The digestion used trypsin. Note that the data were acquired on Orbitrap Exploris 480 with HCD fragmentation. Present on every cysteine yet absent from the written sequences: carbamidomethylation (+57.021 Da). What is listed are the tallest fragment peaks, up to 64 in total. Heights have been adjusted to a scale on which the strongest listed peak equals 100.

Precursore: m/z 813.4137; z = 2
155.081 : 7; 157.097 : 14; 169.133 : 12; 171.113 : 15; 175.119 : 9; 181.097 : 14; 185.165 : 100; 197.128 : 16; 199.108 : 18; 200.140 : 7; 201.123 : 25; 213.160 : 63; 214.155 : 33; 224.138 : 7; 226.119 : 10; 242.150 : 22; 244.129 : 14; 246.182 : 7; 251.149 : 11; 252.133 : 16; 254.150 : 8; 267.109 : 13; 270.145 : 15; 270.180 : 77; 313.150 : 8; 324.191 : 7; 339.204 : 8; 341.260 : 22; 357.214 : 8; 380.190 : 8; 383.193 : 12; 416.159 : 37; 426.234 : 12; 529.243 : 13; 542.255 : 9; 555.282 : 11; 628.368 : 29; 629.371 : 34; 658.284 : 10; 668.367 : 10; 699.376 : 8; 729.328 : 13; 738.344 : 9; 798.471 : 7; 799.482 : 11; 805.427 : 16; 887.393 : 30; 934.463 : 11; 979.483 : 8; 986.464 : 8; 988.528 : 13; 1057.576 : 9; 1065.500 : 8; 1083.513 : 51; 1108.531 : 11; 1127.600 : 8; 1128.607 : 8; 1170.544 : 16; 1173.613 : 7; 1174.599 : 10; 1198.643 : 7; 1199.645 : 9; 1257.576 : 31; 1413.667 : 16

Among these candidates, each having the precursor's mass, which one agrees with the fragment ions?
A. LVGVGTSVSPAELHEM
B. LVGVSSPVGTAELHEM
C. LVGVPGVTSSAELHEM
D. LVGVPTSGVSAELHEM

B = LVGVSSPVGTAELHEM. b and y ions matched in the spectrum: 8 for A, 13 for B, 8 for C and 8 for D.

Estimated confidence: high, 99%
Explained peaks: 157.097: int(VG), 169.133: int(PV-28), 185.165: a2, 197.128: int(PV), 213.160: b2, 226.119: int(GVS-18), 244.129: int(GVS), 251.149: int(LH), 254.150: int(PVG), 267.109: int(HE), 270.180: b3, 380.190: int(ELH), 416.159: y3, 426.234: int(PVGTA), 529.243: y4, 542.255: y10^2, 658.284: y5, 729.328: y6, 887.393: y8, 986.464: y9, 1065.500: y10-18, 1083.513: y10, 1170.544: y11, 1257.576: y12, 1413.667: y14